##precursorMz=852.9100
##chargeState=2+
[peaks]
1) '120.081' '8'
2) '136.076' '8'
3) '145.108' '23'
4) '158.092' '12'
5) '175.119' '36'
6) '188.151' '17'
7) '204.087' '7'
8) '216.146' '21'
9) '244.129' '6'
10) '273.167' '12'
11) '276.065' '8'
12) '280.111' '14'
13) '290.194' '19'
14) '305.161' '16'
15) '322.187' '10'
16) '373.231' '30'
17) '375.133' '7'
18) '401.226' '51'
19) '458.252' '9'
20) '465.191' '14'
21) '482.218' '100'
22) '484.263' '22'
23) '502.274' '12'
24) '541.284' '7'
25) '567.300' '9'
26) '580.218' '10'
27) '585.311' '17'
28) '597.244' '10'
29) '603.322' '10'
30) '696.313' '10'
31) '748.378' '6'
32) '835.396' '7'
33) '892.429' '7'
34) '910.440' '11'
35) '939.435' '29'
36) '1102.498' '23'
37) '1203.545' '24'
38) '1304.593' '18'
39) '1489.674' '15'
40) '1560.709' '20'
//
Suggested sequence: [iTRAQ4plex]-AGQTTYSGVVDC[Carbamidomethyl]FR (very high, 99%)
Calculated monoisotopic mass: 1703.8059 Da
Bond coverage: 12 of 13
Source protein: Electrogenic aspartate/glutamate antiporter SLC25A12, mitochondrial (Slc25a12, Q8BH59)
Taxon: Mus musculus
Order taken from the database: S7-G8
Peak identities:
F immonium 120.081
Y immonium 136.076
tag ion 145.108
y1-NH3 158.092
y1 175.119
a1 188.151
b1 216.146
SGV internal 244.129
b2 273.167
DC[Carbamidomethyl] internal 276.065
y2-NH3 305.161
y2 322.187
a3 373.231
VDC[Carbamidomethyl] internal 375.133
b3 401.226
y3-NH3 465.191
y3 482.218
b4-H2O 484.263
b4 502.274
y4-NH3 580.218
b5-H2O 585.311
y4 597.244
b5 603.322
y5 696.313
b6-H2O 748.378
b8-H2O 892.429
b8 910.440
y8 939.435
y9 1102.498
y10 1203.545
y11 1304.593
y13 1489.674

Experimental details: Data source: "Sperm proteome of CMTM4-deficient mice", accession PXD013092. The sample was prepared from Mus musculus. Sample details: material: sperm; itraq mix: Cmtm4 knockout and wild type. Digested with trypsin. Which instrument? Q Exactive.